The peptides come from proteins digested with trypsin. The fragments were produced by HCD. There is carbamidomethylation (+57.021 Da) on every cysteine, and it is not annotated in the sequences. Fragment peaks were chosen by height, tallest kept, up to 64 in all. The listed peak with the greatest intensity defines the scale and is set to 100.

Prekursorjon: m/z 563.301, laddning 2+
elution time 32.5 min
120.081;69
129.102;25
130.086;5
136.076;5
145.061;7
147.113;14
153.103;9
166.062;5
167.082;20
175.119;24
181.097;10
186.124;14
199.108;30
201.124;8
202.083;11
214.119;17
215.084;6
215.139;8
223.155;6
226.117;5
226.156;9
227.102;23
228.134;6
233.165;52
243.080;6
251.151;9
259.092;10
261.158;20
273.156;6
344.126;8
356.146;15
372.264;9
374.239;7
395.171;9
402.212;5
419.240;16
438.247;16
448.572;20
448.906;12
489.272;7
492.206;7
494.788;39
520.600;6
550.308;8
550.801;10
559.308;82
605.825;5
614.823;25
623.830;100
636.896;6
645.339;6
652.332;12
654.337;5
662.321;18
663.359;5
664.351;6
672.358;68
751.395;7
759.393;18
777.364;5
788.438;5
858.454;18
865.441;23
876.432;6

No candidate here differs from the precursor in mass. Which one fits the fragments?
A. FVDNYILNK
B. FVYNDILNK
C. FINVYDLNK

Answer: C (FINVYDLNK).

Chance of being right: 0.99
Labelled peaks:
* 120.081 = imm F
* 129.102 = y(1)-H2O
* 130.086 = y(1)-NH3
* 136.076 = imm Y
* 147.113 = y(1)
* 233.165 = a(2)
* 261.158 = b(2)
* 374.239 = y(3)
* 489.272 = y(4)
* 492.206 = int. NVYD
* 652.332 = y(5)
* 751.395 = y(6)
* 865.441 = b(7)